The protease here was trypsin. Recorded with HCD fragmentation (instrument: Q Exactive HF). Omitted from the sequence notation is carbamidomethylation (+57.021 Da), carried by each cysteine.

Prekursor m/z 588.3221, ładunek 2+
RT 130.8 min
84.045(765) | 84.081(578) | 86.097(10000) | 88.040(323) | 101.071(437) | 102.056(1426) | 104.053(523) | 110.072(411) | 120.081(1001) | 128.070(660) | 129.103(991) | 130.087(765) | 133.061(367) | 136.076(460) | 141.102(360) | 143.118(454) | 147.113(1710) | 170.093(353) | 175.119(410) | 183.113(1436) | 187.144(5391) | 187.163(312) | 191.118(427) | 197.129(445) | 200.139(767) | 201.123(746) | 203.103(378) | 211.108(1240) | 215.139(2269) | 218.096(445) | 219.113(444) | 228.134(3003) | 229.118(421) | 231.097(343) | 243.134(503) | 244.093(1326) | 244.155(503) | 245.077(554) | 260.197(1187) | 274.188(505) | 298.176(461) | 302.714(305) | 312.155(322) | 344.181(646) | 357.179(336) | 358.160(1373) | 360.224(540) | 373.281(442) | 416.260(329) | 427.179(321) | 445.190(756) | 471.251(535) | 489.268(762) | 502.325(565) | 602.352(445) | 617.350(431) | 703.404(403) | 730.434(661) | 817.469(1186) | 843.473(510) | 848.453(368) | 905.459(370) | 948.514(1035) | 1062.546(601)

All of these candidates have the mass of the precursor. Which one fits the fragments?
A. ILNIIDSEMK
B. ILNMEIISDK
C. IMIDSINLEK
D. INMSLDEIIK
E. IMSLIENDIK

Best fit: D

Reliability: 0.99
Fragment annotation: immonium E-18 = 84.045; immonium K-17 = 84.081; immonium L/I = 86.097; immonium D = 88.040; immonium E = 102.056; immonium M = 104.053; y_1-18 = 129.103; y_1-17 = 130.087; y_1 = 147.113; internal SL-18 = 183.113; a_2 = 200.139; internal SL = 201.123; b_2-17 = 211.108; b_2 = 228.134; internal LD = 229.118; internal EI = 243.134; internal DE = 245.077; y_2 = 260.197; internal LDE = 358.160; y_3 = 373.281; internal SLDE = 445.190; y_4 = 502.325; y_5 = 617.350; y_6 = 730.434; y_7 = 817.469; y_8 = 948.514; y_9 = 1062.546
Further peaks fit a co-eluting peptide: TITLEVEASDTIENVK/3 at m/z 587.98, with b_2 = 215.139; y_3 = 360.224; y_4 = 489.268; y_5 = 602.352; y_8 = 905.459